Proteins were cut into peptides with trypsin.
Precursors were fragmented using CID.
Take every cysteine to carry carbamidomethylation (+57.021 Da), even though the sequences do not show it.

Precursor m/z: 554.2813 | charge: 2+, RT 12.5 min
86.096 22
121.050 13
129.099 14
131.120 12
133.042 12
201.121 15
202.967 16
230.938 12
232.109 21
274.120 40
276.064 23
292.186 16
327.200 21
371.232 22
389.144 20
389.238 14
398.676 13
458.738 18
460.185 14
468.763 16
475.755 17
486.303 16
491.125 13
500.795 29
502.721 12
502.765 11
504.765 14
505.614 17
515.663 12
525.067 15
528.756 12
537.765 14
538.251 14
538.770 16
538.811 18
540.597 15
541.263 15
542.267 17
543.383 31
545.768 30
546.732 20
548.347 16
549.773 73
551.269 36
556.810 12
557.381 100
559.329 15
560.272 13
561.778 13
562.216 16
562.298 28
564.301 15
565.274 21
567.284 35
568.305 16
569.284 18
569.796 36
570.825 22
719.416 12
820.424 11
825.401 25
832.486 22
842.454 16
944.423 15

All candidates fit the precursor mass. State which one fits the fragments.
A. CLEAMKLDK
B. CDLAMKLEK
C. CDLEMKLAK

B, i.e. CDLAMKLEK.

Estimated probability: 90%
Labelled peaks:
389.238 y3
719.416 y6
832.486 y7
276.064 b2
389.144 b3
460.185 b4
371.232 y3-H2O
944.423 b8-NH3
133.042 a1
545.768 precursor-NH3++
86.096 Imm-L/I